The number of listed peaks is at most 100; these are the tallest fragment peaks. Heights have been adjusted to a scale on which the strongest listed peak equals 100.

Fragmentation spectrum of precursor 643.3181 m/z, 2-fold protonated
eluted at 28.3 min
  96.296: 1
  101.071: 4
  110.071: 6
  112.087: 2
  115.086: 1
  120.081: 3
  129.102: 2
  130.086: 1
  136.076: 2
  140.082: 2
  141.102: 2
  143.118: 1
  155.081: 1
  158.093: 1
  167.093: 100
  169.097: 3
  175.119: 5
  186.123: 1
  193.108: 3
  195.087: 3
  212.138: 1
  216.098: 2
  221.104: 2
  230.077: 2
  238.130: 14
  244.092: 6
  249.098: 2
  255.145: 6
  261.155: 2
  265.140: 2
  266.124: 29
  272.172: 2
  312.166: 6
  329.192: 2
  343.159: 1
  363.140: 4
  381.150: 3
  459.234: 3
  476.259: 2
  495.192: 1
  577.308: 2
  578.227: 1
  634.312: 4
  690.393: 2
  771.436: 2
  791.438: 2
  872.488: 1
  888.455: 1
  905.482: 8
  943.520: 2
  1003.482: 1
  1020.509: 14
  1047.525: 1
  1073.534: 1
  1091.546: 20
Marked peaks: 175.119 = y1, 272.172 = y2, 329.192 = y3, 476.259 = y4, 577.308 = y5, 690.393 = y6, 791.438 = y7, 905.482 = y8, 1020.509 = y9, 1091.546 = y10, 195.087 = b1, 266.124 = b2, 381.150 = b3, 495.192 = b4, 158.093 = y1-NH3, 255.145 = y2-NH3, 312.166 = y3-NH3, 459.234 = y4-NH3, 888.455 = y8-NH3, 1003.482 = y9-NH3, 1073.534 = y10-H2O, 363.140 = b3-H2O, 578.227 = b5-H2O, 167.093 = a1, 238.130 = a2, 634.312 = precursor-H2O^2, 155.081 = internal GP, 216.098 = internal NT, 230.077 = internal DN, 110.071 = imm H, 112.087 = imm R-NH3, 120.081 = imm F
Sequence: (cam)-HADNTLTFGPR (55%); else H(cam)ADNTLTFGPR (35%)
Localization is not certain.
Protein match: Large ribosomal subunit protein uL6 (rplF, P0AG57)
Observed mass: 1284.622 Da

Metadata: Species sampled: Escherichia coli. The digest was prepared with trypsin. Instrument: Q Exactive, HCD.